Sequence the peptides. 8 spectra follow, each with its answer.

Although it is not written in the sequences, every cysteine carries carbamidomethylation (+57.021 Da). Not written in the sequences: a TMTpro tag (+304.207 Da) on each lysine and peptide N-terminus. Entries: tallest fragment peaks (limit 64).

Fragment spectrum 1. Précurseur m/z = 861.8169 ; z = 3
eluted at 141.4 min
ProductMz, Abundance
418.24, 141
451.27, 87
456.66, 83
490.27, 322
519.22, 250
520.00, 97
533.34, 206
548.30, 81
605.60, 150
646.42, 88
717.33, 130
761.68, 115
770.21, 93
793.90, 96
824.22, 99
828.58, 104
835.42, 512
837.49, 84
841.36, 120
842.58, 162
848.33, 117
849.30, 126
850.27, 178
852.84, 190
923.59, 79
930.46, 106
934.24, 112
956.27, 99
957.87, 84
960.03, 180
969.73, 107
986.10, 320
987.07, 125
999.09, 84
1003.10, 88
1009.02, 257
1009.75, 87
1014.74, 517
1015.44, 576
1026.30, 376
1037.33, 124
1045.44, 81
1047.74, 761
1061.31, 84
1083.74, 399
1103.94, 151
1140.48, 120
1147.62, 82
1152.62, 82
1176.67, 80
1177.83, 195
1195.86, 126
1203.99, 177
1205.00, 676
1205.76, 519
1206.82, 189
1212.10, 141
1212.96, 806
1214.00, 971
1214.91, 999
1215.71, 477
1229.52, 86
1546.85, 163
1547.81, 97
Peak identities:
490.27 y4
1152.62 y7
934.24 y15(2+)
969.73 y16(2+)
1026.30 y17(2+)
1083.74 y18(2+)
418.24 b1
533.34 b2
646.42 b3
717.33 b4
1546.85 b13
1047.74 b15(2+)
1147.62 b17(2+)
1205.00 b18(2+)
930.46 b7-H2O
1547.81 b13 M+1
Top hit: IDLAGSSLSGILDKDLSDR (99%)
Mods: only the fixed ones
Elemental formula: C99[13C]14H193N25[15N]4O38
Backbone bonds with an ion: 9 of 18
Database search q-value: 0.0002
Protein: SH3 domain-containing kinase-binding protein 1 (SH3KBP1, Q96B97)
Organism: Homo sapiens

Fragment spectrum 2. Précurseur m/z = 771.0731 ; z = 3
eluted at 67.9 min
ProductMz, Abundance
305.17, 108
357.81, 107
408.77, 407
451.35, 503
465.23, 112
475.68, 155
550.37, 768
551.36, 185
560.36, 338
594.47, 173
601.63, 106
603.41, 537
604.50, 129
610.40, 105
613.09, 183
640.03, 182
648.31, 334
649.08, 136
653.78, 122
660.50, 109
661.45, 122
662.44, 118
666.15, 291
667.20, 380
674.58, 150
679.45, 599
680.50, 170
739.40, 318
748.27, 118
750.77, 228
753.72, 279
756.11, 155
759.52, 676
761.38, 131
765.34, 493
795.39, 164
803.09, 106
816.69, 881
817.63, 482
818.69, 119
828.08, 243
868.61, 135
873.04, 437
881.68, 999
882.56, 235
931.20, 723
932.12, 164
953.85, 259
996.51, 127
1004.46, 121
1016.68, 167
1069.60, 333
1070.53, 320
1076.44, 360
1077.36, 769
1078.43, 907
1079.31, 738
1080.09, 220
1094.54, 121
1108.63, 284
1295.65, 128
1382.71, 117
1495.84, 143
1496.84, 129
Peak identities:
451.35 y1
550.37 y2
679.45 y3
408.77 y4(2+)
1016.68 y6
601.63 y8(2+)
953.85 y15(2+)
594.47 b3
795.39 b5
996.51 b7
613.09 b9(2+)
1295.65 b10
648.31 b10(2+)
1382.71 b11
1495.84 b12
748.27 b12(2+)
881.68 b14(2+)
931.20 b15(2+)
661.45 y3-H2O
739.40 b12-H2O(2+)
465.23 a2 or y5(2+)
765.34 precursor-H2O(3+)
551.36 y2 M+1
680.50 y3 M+1
1496.84 b12 M+1
Top hit: TSTSNSNNNASLHEVK (99%)
Mods: only the fixed ones
Elemental formula: C83[13C]14H161N25[15N]4O35
Backbone bonds with an ion: 12 of 15
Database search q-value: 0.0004
Protein: Girdin (CCDC88A, Q3V6T2)
Organism: Homo sapiens

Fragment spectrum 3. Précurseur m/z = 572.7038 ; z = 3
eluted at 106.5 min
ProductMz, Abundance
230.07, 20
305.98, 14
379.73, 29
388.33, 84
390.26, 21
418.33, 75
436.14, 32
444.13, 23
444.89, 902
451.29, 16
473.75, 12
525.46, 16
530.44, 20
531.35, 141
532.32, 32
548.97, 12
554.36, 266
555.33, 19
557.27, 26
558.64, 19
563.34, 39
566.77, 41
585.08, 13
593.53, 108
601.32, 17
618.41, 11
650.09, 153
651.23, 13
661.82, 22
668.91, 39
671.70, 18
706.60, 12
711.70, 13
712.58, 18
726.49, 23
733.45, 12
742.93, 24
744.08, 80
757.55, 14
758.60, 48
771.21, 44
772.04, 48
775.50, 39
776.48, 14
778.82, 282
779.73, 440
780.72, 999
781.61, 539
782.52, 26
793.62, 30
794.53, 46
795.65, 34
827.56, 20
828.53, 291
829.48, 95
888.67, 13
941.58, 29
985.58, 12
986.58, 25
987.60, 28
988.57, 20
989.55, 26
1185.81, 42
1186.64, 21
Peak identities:
775.50 y4
388.33 y4(2+)
444.89 y5(2+)
1185.81 y8
593.53 y8(2+)
650.09 y9(2+)
418.33 b1
531.35 b2
828.53 b5
941.58 b6
758.60 y4-NH3
566.77 precursor-H2O(3+)
532.32 b2 M+1
776.48 y4 M+1
829.48 b5 M+1
1186.64 y8 M+1
Top hit: LLPAELPAKR (99%)
Mods: only the fixed ones
Elemental formula: C67[13C]14H140N16[15N]4O19
Backbone bonds with an ion: 4 of 9
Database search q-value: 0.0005
Protein: DNA-dependent protein kinase catalytic subunit (PRKDC, P78527)
Organism: Homo sapiens

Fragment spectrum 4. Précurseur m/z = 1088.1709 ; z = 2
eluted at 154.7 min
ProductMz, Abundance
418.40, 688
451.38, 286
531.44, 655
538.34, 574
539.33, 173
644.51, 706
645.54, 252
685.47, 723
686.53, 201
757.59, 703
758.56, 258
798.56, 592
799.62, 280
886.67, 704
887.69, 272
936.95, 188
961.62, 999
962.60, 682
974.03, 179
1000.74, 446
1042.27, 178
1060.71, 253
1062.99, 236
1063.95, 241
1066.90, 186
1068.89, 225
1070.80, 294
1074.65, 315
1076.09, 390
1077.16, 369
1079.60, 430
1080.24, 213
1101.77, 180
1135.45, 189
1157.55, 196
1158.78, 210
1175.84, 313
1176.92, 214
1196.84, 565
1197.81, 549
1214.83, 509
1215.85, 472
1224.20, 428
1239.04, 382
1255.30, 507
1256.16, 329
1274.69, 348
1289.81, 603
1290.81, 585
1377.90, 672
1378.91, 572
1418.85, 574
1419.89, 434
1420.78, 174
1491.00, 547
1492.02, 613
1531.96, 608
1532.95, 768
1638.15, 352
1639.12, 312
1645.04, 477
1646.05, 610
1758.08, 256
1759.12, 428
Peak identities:
451.38 y1
538.34 y2
685.47 y3
798.56 y4
961.62 y5
1074.65 y6
1175.84 y7
1289.81 y8
1418.85 y9
1531.96 y10
1645.04 y11
1758.08 y12
418.40 b1
531.44 b2
644.51 b3
757.59 b4
886.67 b5
1000.74 b6
1101.77 b7
1214.83 b8
1377.90 b9
1491.00 b10
1638.15 b11
1158.78 y7-NH3
1196.84 b8-H2O
1079.60 precursor-H2O(2+)
539.33 y2 M+1
686.53 y3 M+1
758.56 b4 M+1
799.62 y4 M+1
887.69 b5 M+1
962.60 y5 M+1
1176.92 y7 M+1
1215.85 b8 M+1
1290.81 y8 M+1
1378.91 b9 M+1
1419.89 y9 M+1
1492.02 b10 M+1
1639.12 b11 M+1
Top hit: LIILENTIYLFSK (99%)
Mods: only the fixed ones
Elemental formula: C92[13C]14H173N17[15N]4O26
Backbone bonds with an ion: 12 of 12
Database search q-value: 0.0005
Protein: Methylcrotonoyl-CoA carboxylase subunit alpha, mitochondrial (MCCC1, Q96RQ3)
Organism: Homo sapiens

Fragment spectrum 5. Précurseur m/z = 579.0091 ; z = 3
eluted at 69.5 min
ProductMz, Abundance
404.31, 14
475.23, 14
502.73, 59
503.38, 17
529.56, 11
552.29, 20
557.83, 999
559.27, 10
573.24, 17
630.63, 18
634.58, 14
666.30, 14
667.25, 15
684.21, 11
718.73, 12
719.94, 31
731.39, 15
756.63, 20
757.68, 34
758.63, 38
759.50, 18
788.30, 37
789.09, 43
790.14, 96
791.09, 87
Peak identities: nothing assigned
Top hit: VAPKPPQM[Oxidation]SR (90%)
Mods: oxidation on M8
Elemental formula: C64[13C]14H133N17[15N]4O20S
Backbone bonds with an ion: 0 of 9
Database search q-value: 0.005
Protein: Stromal interaction molecule 1 (STIM1, Q13586)
Organism: Homo sapiens

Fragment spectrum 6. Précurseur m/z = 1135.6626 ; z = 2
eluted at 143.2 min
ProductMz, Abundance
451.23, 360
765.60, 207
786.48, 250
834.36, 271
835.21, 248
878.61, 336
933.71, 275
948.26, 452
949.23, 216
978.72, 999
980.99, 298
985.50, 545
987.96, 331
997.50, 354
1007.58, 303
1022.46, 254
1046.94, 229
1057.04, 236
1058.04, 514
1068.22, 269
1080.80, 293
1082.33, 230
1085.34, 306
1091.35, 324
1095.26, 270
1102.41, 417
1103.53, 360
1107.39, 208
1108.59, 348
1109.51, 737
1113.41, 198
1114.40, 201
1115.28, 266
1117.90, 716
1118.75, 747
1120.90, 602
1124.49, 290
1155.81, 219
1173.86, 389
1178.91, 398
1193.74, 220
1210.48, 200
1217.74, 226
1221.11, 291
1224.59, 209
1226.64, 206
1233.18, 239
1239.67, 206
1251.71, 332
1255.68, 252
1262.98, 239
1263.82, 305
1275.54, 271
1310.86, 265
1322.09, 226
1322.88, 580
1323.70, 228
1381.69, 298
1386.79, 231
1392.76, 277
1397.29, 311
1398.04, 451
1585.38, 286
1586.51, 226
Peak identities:
451.23 y1
1263.82 y9
1392.76 y10
765.60 b4
878.61 b5
1007.58 b6
Top hit: IYLAIESANELAVQK (90%)
Mods: only the fixed ones
Elemental formula: C91[13C]14H174N20[15N]4O30
Backbone bonds with an ion: 4 of 14
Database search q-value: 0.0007
Protein: Probable ATP-dependent RNA helicase DDX46 (DDX46, Q7L014)
Organism: Homo sapiens

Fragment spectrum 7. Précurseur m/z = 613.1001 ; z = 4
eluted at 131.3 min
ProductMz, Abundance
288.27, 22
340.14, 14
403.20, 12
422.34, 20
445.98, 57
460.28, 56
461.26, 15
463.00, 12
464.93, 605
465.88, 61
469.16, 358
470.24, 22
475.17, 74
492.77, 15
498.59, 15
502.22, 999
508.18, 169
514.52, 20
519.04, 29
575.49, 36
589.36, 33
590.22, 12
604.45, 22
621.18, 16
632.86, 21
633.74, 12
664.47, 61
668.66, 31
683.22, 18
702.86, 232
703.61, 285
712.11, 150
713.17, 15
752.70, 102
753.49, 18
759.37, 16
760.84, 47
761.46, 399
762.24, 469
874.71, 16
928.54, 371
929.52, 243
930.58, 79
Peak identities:
288.27 y2
460.28 y4
589.36 y5
928.54 y8
464.93 y8(2+)
519.04 b4(2+)
575.49 b5(2+)
632.86 b6(2+)
668.66 b7(2+)
712.11 b8(2+)
761.46 b9(2+)
752.70 b9-H2O(2+)
461.26 y4 M+1
590.22 y5 M+1
929.52 y8 M+1
Top hit: LKGEIDASVPELEGDLR (99%)
Mods: only the fixed ones
Elemental formula: C95[13C]14H183N23[15N]4O35
Backbone bonds with an ion: 9 of 16
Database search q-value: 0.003
Protein: Neuroblast differentiation-associated protein AHNAK (AHNAK, Q09666)
Organism: Homo sapiens

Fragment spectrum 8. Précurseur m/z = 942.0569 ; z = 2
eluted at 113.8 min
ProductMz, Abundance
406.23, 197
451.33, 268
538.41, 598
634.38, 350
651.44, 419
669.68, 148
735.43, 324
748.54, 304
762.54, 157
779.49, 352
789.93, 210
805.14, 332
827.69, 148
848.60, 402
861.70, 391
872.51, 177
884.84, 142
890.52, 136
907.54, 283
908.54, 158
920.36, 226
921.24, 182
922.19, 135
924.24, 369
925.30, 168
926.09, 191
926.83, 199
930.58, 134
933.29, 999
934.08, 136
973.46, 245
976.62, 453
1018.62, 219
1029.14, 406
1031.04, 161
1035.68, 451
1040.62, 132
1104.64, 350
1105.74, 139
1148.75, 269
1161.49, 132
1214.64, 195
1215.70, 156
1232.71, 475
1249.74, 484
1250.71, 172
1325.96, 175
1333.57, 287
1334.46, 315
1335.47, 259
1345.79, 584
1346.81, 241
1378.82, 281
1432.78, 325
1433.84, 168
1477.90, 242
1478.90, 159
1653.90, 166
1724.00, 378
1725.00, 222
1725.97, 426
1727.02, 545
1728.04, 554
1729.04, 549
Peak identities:
451.33 y1
538.41 y2
651.44 y3
779.49 y4
907.54 y5
1035.68 y6
1148.75 y7
1249.74 y8
1378.82 y9
1477.90 y10
406.23 b1
634.38 b3
735.43 b4
848.60 b5
976.62 b6
1104.64 b7
1232.71 b8
1345.79 b9
1432.78 b10
762.54 y4-NH3
890.52 y5-NH3
1018.62 y6-NH3
1214.64 b8-H2O
933.29 precursor-H2O(2+)
908.54 y5 M+1
1105.74 b7 M+1
1250.71 y8 M+1
1346.81 b9 M+1
1433.84 b10 M+1
1478.90 y10 M+1
Top hit: TVETLQQQLSK (99%)
Mods: only the fixed ones
Elemental formula: C70[13C]14H145N17[15N]4O26
Backbone bonds with an ion: 10 of 10
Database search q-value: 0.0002
Protein: GRIP and coiled-coil domain-containing protein 2 (GCC2, Q8IWJ2)
Organism: Homo sapiens

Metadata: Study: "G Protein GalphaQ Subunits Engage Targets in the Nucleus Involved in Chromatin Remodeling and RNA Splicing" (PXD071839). This one is from Homo sapiens. Recorded for this sample: strain: HEK293A; material: cells; extract: streptavidin pulldown of biotinylated proteins; multiplexed conditions: Galphaq(Q209L)-TurboID, Galphaq(wild type)-TurboID, TurboID-CaaX control. The digestion used trypsin. Which instrument and fragmentation? Orbitrap Fusion and CID. Low-resolution MS/MS; allow 0.5 m/z on fragment masses.